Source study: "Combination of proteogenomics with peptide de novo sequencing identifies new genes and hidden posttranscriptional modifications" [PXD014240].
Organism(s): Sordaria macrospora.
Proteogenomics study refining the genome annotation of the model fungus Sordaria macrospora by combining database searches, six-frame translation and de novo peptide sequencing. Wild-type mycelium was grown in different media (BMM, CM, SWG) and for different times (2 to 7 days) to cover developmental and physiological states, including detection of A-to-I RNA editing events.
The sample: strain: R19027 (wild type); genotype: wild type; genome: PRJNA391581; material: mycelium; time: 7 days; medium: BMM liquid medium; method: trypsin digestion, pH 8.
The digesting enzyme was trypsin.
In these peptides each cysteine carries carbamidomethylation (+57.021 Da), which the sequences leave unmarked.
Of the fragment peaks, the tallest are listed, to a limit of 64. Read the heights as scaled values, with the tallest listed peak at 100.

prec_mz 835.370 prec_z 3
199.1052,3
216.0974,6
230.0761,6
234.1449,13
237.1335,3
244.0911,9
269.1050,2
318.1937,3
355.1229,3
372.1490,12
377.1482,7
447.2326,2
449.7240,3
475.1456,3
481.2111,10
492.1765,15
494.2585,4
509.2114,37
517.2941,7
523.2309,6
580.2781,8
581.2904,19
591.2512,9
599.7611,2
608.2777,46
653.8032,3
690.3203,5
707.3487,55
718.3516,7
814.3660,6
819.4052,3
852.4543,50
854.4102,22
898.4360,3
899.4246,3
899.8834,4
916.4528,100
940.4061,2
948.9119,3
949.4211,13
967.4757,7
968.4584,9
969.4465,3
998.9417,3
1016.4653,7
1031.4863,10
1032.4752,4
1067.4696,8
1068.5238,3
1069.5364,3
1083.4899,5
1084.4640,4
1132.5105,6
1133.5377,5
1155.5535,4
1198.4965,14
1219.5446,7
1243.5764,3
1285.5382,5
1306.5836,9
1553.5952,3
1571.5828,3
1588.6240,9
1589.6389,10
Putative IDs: {"NEQHVVFNDDSSTDPTHSM[Oxidation]LSK": "high"}
Mods: oxidation on M19
Explained intensity: 87%
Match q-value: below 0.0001
Protein match: Uncharacterized protein (SMACR_02856, A0A8S8ZPR3)
Location: 442-463
Precursor neutral mass: 2503.088 Da
Assignments: 199.1052: internal PT, 216.0974: a2, 230.0761: internal ND, 234.1449: y2, 237.1335: internal HV, 244.0911: b2, 355.1229: b3-NH3, 372.1490: b3, 449.7240: y8-H2O++, 481.2111: a4, 492.1765: b4-NH3, 494.2585: y4, 509.2114: b4, 517.2941: y5-CH4SO, 580.2781: a5, 581.2904: y5, 591.2512: b5-NH3, 599.7611: b10++, 608.2777: b5, 653.8032: y12++, 690.3203: b6-NH3, 707.3487: b6, 718.3516: y6, 819.4052: y7, 852.4543: y8-CH4SO, 854.4102: b7, 898.4360: y8-H2O, 899.4246: y8-NH3, 916.4528: y8, 940.4061: y17-NH3++, 948.9119: y17++, 967.4757: y9-CH4SO, 968.4584: b8, 1031.4863: y9, 1068.5238: y10-CH4SO, 1069.5364: y10-CH4SO iso1, 1083.4899: b9, 1132.5105: y10, 1155.5535: y11-CH4SO, 1198.4965: b10, 1219.5446: y11, 1285.5382: b11, 1306.5836: y12, 1588.6240: b14, 1589.6389: b14 iso1